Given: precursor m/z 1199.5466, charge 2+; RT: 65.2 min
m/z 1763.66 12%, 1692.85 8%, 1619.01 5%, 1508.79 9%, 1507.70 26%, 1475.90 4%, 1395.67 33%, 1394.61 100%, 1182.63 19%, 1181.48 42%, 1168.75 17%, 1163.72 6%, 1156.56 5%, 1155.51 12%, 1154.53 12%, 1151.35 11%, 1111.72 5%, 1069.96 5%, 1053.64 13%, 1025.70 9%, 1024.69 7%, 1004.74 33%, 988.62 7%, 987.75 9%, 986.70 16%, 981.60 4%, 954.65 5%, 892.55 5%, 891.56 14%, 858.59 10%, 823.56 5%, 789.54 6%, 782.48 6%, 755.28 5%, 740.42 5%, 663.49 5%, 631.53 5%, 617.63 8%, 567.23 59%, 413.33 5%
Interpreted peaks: 631.53: y5 | 891.56: b9 | 892.55: b9 13C | 986.70: b10-H2O | 987.75: b10-H2O 13C | 1004.74: b10 | 1024.69: y8 | 1111.72: y9 | 1168.75: y10 | 1394.61: y12 | 1395.67: y12 13C | 1475.90: b15 | 1507.70: y13 | 1508.79: y13 13C | 1619.01: y14-NH3 | 1692.85: y15 | 1763.66: y16
Suggested sequence: EVYDGAAGQLPEGSTYEQMKPQ, probable
Mods: none; Chemical formula: C103H156N26O38S; Error: -0.3 ppm; Backbone bonds with an ion: 9 of 21; Taxon: Myxococcus xanthus

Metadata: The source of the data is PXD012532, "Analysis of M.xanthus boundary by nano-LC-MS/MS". This one is from Myxococcus xanthus DK 1622. Recorded for this sample: strain: DK1622; material: colony cells from interaction zone; medium: CTT agar (1.5%); pairing: wild type with wild type (non-boundary); genotype: wild type. The digestion used trypsin. Tandem mass spectra were obtained on LTQ Orbitrap Velos by means of CID fragmentation. Fragment m/z values are accurate only to about 0.5.